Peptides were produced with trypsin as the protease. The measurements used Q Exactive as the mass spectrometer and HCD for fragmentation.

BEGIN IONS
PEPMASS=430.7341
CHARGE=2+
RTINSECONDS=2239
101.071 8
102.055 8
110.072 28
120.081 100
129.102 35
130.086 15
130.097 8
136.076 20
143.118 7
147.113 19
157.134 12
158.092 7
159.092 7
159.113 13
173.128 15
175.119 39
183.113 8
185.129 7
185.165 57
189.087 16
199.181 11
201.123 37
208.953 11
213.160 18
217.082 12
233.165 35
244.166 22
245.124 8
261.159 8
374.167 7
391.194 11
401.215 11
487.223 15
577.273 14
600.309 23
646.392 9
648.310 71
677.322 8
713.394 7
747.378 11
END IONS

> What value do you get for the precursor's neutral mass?
Computed: 859.454 Da. Method: (m/z − 1.00728) × 2.

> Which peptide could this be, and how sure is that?
LVAWSER 99%

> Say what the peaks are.
ion	m/z
imm. E	102.06
y1-NH3	158.09
imm. W	159.09
y1	175.12
a2	185.17
b2	213.16
y3-NH3	374.17
y3	391.19
y4	577.27
y5	648.31
y6	747.38

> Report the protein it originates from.
Nucleoporin Nup188 (Nup188, A0A0B4K859), residues 202 to 208; number of other genes with the same peptide: 1.